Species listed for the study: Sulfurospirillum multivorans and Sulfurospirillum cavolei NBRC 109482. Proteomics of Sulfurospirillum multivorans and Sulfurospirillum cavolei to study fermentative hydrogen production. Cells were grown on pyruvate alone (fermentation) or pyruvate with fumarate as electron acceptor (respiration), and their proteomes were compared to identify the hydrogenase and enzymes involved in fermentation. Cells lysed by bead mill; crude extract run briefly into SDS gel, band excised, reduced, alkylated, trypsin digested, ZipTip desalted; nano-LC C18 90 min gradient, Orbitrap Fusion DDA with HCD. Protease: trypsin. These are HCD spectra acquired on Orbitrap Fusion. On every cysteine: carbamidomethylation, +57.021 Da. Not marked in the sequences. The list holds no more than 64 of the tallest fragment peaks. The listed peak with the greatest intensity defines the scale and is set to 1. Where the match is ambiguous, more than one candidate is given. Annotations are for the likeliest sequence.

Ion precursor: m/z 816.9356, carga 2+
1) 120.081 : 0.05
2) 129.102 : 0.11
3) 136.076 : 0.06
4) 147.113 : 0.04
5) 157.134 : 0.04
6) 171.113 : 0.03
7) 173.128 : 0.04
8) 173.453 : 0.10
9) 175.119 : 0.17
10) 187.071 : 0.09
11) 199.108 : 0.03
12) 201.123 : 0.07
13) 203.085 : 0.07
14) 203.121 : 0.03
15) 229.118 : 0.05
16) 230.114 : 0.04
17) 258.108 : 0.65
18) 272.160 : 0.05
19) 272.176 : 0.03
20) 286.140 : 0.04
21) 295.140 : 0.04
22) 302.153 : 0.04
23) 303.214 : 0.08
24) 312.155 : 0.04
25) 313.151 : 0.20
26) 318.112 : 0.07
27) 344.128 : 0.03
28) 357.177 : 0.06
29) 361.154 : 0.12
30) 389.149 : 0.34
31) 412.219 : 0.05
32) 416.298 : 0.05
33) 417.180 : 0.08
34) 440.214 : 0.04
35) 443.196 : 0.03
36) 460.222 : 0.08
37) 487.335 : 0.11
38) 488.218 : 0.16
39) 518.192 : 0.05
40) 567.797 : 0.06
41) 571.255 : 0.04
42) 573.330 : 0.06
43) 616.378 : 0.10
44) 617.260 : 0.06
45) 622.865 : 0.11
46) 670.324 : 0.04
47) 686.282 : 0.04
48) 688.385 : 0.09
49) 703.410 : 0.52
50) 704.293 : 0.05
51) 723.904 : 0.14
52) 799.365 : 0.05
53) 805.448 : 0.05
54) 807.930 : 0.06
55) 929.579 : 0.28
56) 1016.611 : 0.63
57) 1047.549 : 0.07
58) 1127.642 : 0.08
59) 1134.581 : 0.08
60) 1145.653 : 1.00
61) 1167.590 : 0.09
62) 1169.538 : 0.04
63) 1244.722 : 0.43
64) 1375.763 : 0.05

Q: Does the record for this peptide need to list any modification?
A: No, nothing to report.

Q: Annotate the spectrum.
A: 173.13 [int SL-CO], 175.12 [y1], 187.07 [b2], 201.12 [int SL], 203.09 [int AM], 229.12 [int VE], 230.11 [a3], 258.11 [b3], 302.15 [int AMV], 303.21 [y2], 318.11 [int DAM], 361.15 [a4], 389.15 [b4], 416.30 [y3], 417.18 [int DAMV], 460.22 [a5], 487.34 [y4], 488.22 [b5], 573.33 [y10(2+)], 616.38 [y5], 617.26 [b6], 622.87 [y11(2+)], 686.28 [b7-H2O], 688.39 [y12(2+)], 703.41 [y6], 704.29 [b7], 723.90 [y13(2+)], 799.37 [b8-H2O], 807.93 [precursor-H2O(2+)], 929.58 [y8], 1016.61 [y9], 1127.64 [y10-H2O], 1145.65 [y10], 1244.72 [y11], 1375.76 [y12]

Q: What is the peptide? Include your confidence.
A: ADAMVESLISEAIKR (confidence 0.99)

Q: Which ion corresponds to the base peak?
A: m/z 1145.653 is identified as y10, representing the last 10 residues (ESLISEAIKR), charge 1+.

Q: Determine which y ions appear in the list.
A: y1, y2, y3, y4, y5, y6, y8, y9, y10, y11, y12 and y13.

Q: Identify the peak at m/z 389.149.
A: The peak at m/z 389.149 is b4: the first 4 residues (ADAM), charge 1+.

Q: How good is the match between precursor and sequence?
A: Calculated m/z 816.9349 implies an error of +0.9 ppm.